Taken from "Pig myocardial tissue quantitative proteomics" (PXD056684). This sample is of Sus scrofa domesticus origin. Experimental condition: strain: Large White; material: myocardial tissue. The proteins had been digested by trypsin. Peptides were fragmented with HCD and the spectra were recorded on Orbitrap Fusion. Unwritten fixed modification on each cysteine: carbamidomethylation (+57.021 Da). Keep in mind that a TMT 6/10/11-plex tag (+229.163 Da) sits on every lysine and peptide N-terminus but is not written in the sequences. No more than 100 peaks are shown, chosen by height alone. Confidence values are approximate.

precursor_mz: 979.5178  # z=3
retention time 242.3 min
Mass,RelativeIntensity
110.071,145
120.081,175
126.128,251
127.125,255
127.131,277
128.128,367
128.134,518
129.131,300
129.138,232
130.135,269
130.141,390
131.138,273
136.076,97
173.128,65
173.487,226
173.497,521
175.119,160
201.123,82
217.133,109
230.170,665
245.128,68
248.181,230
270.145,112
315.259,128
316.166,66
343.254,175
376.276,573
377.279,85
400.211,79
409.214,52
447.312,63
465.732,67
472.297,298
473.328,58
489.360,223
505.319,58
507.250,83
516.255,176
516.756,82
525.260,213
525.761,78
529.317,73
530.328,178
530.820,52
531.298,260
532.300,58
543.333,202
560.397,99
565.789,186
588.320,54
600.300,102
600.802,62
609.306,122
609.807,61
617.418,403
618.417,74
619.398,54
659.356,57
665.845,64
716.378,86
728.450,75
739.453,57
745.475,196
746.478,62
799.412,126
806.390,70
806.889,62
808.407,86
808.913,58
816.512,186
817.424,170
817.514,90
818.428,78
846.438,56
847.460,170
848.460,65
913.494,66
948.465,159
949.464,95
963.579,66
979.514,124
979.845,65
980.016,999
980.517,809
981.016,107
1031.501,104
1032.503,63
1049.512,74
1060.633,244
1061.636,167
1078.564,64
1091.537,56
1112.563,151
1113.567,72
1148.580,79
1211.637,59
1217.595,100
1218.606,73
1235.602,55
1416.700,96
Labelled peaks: 376.28 = y1; 489.36 = y2; 560.40 = y3; 617.42 = y4; 745.48 = y5; 816.51 = y6; 963.58 = y7; 1060.63 = y8; 530.82 = y8++; 531.30 = b3; 588.32 = b4; 659.36 = b5; 716.38 = b6; 817.42 = b7; 948.47 = b8; 1049.51 = b9; 1148.58 = b10; 1235.60 = b11; 728.45 = y5-NH3; 799.41 = b7-H2O; 1031.50 = b9-H2O; 1217.60 = b11-H2O; 979.51 = precursor+++; 316.17 = int(PFA); 120.08 = imm. F; 230.17 = cleaved tag; 126.13 = tag reporter; 127.13 = tag reporter; 127.13 = tag reporter; 128.13 = tag reporter; 128.13 = tag reporter; 129.13 = tag reporter; 129.14 = tag reporter; 130.14 = tag reporter; 130.14 = tag reporter; 131.14 = tag reporter; 377.28 = y1 isotope; 532.30 = b3 isotope; 618.42 = y4 isotope; 746.48 = y5 isotope; 817.51 = y6 isotope; 818.43 = b7 isotope; 949.46 = b8 isotope; 979.85 = precursor+++ isotope; 1032.50 = b9-H2O isotope; 1061.64 = y8 isotope; 1218.61 = b11-H2O isotope
Candidate: VSN(+0.98)GAGTMTVSLVADENPFAQGALK
Assignment confidence: near certain
Elemental formula: C122[13C]8H212N30[15N]2O42S
Monoisotopic mass: 2935.5367 Da
Precursor mass error: -1.7 ppm
Bond coverage: 17 of 24
Observed mass: 2935.532 Da
Order not shown by the fragments: V1-N3, L12-N17